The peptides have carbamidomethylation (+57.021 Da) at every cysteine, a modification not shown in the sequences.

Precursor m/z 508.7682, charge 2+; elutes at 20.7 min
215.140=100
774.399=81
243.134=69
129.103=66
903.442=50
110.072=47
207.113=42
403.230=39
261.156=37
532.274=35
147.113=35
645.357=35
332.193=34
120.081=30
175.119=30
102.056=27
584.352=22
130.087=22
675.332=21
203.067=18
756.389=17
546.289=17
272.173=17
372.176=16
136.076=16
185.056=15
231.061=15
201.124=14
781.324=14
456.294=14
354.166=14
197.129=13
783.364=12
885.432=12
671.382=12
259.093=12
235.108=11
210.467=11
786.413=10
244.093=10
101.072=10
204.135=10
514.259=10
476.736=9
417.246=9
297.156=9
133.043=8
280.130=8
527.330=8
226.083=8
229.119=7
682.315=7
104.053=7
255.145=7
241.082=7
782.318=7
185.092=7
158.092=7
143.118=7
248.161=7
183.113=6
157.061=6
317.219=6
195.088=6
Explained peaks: 102.056 [imm(E)], 129.103 [y1-H2O], 130.087 [y1-NH3], 147.113 [y1], 204.135 [y2], 215.140 [a2], 241.082 [internal EE-H2O], 243.134 [b2], 259.093 [internal EE], 261.156 [y3], 332.193 [y4], 354.166 [b3-H2O], 372.176 [b3], 403.230 [y5], 514.259 [y6-H2O], 532.274 [y6], 645.357 [y7], 774.399 [y8], 885.432 [y9-H2O], 903.442 [y9]
Putative peptide: IEELEAAGGK
Chance of being right: 99%
PTMs: none; Theoretical neutral mass: 1015.5186 Da; Precursor mass error: +3.2 ppm; Intensity explained: 55%; Bonds covered: 9 of 9; Protein: Myosin heavy chain, striated muscle-like isoform X1 (LOC116299520, A0A6P8IE54); Position in protein: 1787-1796; Observed mass: 1015.522 Da; Order not shown by the fragments: none

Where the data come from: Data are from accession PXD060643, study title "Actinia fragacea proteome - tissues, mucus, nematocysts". In terms of species, the sample is from Actinia fragacea. Recorded for this sample: extract: SDT buffer protein extract, trypsin digest. Protein cleavage by trypsin. Instrument: Q Exactive HF, HCD.